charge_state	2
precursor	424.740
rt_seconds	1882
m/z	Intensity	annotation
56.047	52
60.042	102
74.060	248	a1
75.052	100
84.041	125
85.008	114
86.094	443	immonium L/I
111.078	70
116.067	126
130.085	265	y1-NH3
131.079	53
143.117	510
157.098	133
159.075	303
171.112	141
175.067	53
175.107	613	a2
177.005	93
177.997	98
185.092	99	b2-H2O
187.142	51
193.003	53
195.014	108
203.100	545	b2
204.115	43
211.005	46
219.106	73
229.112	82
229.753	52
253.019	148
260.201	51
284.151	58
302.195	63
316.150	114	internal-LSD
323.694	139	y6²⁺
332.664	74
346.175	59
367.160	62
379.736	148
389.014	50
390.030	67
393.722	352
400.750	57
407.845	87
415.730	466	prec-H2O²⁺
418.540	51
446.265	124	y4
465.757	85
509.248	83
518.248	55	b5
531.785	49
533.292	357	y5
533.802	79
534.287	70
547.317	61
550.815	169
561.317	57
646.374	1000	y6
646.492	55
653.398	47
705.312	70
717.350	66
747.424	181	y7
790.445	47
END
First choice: TTLSDLAK (98%)
Modifications: none
Molecular formula: C36H65N9O14
Share of listed intensity explained: 49%
Cleavages seen: 5 of 7
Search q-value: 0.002
From protein: acetyl-CoA C-acyltransferase (L484_017921, W9RJR4)
Residues: 270-277
Peptide ends: one end was not made by the enzyme
Order not shown by the fragments: L6-K8

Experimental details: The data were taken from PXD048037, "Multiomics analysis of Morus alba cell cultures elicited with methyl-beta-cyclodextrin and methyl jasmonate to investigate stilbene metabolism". Species of origin: Morus alba. Recorded for this sample: material: suspension culture cells; extract: total protein, phenol extraction, tryptic digest. The digestion used trypsin. Spectra were acquired by CID fragmentation; the instrument was 6550 iFunnel Q-TOF LC/MS.